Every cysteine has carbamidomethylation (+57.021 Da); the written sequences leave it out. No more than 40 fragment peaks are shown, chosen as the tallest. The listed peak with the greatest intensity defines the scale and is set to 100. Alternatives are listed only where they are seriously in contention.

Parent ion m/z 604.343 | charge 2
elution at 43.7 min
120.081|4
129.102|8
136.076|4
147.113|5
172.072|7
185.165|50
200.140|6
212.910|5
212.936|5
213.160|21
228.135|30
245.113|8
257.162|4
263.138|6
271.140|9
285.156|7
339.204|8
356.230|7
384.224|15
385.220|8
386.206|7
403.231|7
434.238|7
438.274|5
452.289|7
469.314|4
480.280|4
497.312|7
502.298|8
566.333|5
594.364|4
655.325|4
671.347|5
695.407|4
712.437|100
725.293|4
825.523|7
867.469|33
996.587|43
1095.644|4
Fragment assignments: y6+ at 671.347, y8+ at 867.469, y8++ at 434.238, b2+ at 228.135, b4+ at 438.274, b6+ at 594.364, a2+ at 200.140
Rank 1: LNIPVGEVNPR
ID confidence: secure
Other contenders: n/a
Mods: none
Molecular formula: C53H90N16O16
Theoretical neutral mass: 1206.6721 Da
Intensity explained: 18%
Cleavages seen: 5 of 10
Source protein: Sodium/potassium-transporting ATPase subunit alpha (atp1a1a.4, Q90X33)
Taxon: Danio rerio
Precursor neutral mass: 1206.671 Da
Residues the ladder does not order: L1-N2, E7-R11
Likely interfering peptide: LVGNIPLVQQK (2+), giving y1+ at 147.113, b2+ at 213.160, b4+ at 384.224, y3+ at 403.231, b5+ at 497.312, y4+ at 502.298, y6+ at 712.437, y7+ at 825.523, y9+ at 996.587

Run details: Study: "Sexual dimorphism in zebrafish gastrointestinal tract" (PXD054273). The sample originates from Danio rerio. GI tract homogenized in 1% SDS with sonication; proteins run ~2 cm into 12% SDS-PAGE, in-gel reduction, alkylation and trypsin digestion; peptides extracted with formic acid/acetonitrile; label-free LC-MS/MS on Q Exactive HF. Experimental condition: material: gastrointestinal tract. Digest: trypsin. Spectra from Q Exactive HF, fragmentation method HCD.